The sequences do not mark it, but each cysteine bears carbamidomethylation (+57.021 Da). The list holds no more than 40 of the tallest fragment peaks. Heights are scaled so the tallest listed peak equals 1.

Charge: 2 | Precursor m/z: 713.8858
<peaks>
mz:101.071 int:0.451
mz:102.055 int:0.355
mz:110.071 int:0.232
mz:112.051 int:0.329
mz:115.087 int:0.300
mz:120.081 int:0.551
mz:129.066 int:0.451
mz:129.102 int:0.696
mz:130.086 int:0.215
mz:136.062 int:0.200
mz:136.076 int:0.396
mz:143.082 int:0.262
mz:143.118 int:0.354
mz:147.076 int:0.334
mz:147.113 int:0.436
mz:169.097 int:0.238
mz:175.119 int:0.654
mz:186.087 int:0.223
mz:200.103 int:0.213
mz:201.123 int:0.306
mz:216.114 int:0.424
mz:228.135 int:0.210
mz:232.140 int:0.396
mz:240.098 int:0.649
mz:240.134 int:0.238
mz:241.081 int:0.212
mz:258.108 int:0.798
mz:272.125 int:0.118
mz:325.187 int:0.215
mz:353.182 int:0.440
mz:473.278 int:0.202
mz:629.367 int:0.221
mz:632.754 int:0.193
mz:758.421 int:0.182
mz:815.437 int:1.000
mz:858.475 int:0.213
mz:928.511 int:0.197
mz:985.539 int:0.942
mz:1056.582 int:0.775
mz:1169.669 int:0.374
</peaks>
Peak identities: y1 at 175.12, y5 at 629.37, y6 at 758.42, y7 at 815.44, y8 at 928.51, y9 at 985.54, y10 at 1056.58, y11 at 1169.67, b2 at 258.11, b2-H2O at 240.10, b2-NH3 at 241.08, b3-H2O at 353.18, a1 at 102.06, internal AG at 129.07, internal NI at 228.14, imm Q at 101.07
Suggested sequence: EQIAGIGENIQVR, probability 0.99
Molecular formula: C60H103N19O21 | Monoisotopic mass: 1425.7576 Da | Explained intensity: 52% | Backbone bonds with an ion: 8 of 12 | Protein: Elongation factor Ts, mitochondrial (EFTS, A0A9D4U034) | Protein positions: 909-921 | Measured neutral mass: 1425.757 Da

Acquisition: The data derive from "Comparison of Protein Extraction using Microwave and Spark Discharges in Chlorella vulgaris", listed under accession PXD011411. Sample from Chlorella vulgaris. Conditions of this sample: material: whole cells; treatment: spark discharge; extract: pellet; time: directly processed. Digestion enzyme: trypsin. Acquisition: HCD on Q Exactive.